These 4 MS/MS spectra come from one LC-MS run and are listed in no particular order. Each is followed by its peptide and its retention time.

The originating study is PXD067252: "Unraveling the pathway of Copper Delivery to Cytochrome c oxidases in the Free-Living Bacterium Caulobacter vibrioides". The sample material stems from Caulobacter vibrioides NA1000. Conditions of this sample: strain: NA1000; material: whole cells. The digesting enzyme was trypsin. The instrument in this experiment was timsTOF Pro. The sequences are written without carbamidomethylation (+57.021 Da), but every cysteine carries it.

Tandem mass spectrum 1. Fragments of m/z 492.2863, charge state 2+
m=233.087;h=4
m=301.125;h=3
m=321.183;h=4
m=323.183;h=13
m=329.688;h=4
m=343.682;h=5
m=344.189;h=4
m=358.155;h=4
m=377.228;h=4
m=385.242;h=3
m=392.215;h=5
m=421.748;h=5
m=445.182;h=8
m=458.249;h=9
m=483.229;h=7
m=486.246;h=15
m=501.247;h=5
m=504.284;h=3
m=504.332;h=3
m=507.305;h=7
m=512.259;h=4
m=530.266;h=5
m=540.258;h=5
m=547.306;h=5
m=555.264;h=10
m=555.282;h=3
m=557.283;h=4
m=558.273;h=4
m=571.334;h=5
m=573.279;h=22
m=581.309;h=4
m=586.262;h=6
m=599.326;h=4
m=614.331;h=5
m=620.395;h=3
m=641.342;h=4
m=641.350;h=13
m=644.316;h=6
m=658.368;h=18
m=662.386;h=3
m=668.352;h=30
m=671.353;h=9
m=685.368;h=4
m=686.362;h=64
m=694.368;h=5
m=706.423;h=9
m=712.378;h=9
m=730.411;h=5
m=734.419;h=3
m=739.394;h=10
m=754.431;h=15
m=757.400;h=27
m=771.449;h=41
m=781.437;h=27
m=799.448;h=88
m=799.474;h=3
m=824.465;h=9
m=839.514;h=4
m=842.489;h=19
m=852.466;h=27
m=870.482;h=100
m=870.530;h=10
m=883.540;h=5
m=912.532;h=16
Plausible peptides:
* IIAR[Deamidated]PEQR, highly likely, 85%
* other, less likely, 15%
Assignments: 686.362 [y(5)+] | 343.682 [y(5)++] | 757.400 [y(6)+ +A] | 870.482 [y(7)+ +I] | 668.352 [y(5)-H2O+] | 739.394 [y(6)-H2O+] | 852.466 [y(7)-H2O+]
tR = 34.5 min

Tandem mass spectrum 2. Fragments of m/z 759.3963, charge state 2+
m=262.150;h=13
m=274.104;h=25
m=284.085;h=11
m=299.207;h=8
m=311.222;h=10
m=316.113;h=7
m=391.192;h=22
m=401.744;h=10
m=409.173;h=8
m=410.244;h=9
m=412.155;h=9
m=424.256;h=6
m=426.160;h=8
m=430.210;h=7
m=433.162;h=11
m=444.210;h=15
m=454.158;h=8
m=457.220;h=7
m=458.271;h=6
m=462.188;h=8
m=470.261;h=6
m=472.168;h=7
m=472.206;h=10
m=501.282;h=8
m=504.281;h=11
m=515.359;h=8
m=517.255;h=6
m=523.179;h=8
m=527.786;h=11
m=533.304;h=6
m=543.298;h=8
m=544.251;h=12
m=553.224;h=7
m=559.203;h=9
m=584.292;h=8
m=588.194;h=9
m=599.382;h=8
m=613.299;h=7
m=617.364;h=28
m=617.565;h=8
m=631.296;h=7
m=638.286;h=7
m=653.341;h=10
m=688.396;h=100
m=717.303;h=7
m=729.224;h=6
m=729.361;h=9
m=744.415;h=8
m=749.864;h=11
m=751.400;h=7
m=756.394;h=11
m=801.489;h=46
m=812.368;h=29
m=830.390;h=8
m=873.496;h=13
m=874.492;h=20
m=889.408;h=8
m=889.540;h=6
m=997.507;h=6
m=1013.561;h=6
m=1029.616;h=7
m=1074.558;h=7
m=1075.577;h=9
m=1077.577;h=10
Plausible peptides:
* GN[Deamidated]TSENLIALLESR, highly likely, 95%
Assignments: 262.150 [y(2)+ +SR] | 391.192 [y(3)+ +E] | 504.281 [y(4)+ +L] | 617.364 [y(5)+ +L] | 688.396 [y(6)+ +A] | 801.489 [y(7)+ +I] | 274.104 [b(3)+ +GN[Deamidated]T] | 717.303 [b(7)+] | 830.390 [b(8)+ +I] | 472.168 [b(5)-H2O+] | 812.368 [b(8)-H2O+] | 444.210 [int(SENL)] | 470.261 [int(ENLI)]
tR = 45.4 min

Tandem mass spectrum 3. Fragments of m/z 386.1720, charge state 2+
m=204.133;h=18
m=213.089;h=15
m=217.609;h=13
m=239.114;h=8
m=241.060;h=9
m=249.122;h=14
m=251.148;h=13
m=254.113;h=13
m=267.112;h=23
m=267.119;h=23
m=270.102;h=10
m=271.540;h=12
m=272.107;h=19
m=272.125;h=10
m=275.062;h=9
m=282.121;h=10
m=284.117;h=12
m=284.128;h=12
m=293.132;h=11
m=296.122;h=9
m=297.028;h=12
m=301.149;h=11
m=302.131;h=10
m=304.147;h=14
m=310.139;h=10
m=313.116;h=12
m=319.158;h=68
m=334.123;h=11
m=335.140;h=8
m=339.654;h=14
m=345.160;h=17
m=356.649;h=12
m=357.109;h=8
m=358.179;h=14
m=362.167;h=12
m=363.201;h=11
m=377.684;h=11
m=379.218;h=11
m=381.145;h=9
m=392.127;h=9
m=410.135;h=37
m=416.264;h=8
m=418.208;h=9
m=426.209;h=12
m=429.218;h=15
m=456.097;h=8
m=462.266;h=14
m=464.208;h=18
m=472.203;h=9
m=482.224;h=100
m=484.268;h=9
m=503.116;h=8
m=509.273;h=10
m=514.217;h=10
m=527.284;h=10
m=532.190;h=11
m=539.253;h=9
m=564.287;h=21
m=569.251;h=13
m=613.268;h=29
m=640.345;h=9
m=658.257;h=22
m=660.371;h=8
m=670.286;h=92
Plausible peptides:
* TGMYN[Deamidated]GK, almost certain, 98%
Assignments: 204.133 [y(2)+ +GK] | 319.158 [y(3)+ +N[Deamidated]] | 482.224 [y(4)+ +Y] | 613.268 [y(5)+ +M] | 670.286 [y(6)+ +G] | 301.149 [y(3)-H2O+] | 302.131 [y(3)-NH3+] | 272.107 [b(3)-H2O+] | 410.135 [int(MYN[Deamidated])]
tR = 13.8 min

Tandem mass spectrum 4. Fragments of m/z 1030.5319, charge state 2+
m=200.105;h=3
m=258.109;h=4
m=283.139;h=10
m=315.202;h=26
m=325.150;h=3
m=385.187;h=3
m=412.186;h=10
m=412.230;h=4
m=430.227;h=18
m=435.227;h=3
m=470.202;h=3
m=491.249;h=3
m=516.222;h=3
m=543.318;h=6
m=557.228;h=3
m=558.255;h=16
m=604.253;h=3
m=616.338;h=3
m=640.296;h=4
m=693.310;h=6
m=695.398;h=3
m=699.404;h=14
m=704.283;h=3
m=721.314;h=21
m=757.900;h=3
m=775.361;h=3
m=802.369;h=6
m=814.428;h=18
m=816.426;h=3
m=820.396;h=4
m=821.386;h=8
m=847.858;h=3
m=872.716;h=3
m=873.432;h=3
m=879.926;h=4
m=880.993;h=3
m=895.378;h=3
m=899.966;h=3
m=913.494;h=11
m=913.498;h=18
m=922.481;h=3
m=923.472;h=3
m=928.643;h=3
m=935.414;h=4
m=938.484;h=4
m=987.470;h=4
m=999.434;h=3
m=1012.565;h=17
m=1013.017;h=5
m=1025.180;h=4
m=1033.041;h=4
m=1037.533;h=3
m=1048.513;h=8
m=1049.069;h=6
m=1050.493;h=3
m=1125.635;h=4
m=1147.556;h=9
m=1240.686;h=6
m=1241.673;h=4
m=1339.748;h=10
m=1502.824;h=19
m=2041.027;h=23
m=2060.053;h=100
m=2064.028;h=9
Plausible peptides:
* AQTEQYVDLVVDGVIDPAK, almost certain, 99%
Assignments: 315.202 [y(3)+ +PAK] | 430.227 [y(4)+ +D] | 543.318 [y(5)+ +I] | 699.404 [y(7)+ +GV] | 814.428 [y(8)+ +D] | 913.498 [y(9)+ +V] | 1012.565 [y(10)+ +V] | 1125.635 [y(11)+ +L] | 1240.686 [y(12)+ +D] | 1339.748 [y(13)+ +V] | 1502.824 [y(14)+ +Y] | 200.105 [b(2)+ +AQ] | 558.255 [b(5)+ +TEQ] | 721.314 [b(6)+ +Y] | 820.396 [b(7)+ +V] | 935.414 [b(8)+ +D] | 1048.513 [b(9)+ +L] | 1147.556 [b(10)+ +V] | 922.481 [y(17)-NH3++] | 283.139 [b(3)-H2O+] | 412.186 [b(4)-H2O+] | 704.283 [b(6)-NH3+] | 802.369 [b(7)-H2O+] | 2060.053 [precursor+] | 258.109 [int(EQ)] | 491.249 [int(YVDL)]
tR = 44.4 min